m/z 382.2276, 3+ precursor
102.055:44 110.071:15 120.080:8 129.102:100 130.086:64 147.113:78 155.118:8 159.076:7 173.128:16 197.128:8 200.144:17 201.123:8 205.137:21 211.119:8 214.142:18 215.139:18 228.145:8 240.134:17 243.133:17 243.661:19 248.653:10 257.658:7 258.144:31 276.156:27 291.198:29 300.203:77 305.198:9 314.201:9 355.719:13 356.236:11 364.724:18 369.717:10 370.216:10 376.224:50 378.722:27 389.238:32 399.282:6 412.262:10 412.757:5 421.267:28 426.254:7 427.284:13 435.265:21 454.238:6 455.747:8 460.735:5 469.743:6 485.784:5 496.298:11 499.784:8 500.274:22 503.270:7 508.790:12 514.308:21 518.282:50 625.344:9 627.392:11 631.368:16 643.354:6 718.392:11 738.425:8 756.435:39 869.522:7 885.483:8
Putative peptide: ARKASLEIEK, 75%; or ARKASLELEK, 25%
Neutral mass: 1143.661 Da
Annotation, taking the likeliest candidate: y1-H2O = 129.102 | y1 = 147.113 | y1-NH3 = 130.086 | parent-H2O^3 = 376.224 | y4 = 518.282 | E immonium = 102.055 | b7 = 756.435 | y3 = 389.238 | y2-H2O = 258.144 | y2 = 276.156 | b7^2 = 378.722 | y4-H2O = 500.274 | b4-H2O^2 = 205.137 | b5 = 514.308 | b8^2 = 435.265 | int. LE-CO = 215.139 | b4^2 = 214.142 | int. LE = 243.133 | int. SL-CO = 173.128 | y5 = 631.368 | b5-H2O = 496.298 | b3 = 356.236 | b6 = 627.392 | y6 = 718.392 | b5-H2O^2 = 248.653 | b7-H2O^2 = 369.717 | b6-H2O^2 = 305.198 | b6^2 = 314.201 | b2-NH3 = 211.119 | int. SL = 201.123 | b9^2 = 499.784 | b7-H2O = 738.425 | b2 = 228.145 | b8 = 869.522 | b5^2 = 257.658 | int. AS = 159.076 | b8-H2O^2 = 426.254

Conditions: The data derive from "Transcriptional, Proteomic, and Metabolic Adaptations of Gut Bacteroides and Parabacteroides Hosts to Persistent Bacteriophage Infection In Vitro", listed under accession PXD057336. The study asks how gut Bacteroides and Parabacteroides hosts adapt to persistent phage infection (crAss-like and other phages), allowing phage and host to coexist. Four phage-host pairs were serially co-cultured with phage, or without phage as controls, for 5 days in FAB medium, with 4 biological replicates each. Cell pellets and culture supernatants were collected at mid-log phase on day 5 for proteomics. The digesting enzyme was trypsin. MS instrument: Orbitrap Exploris 480 | fragmentation: HCD.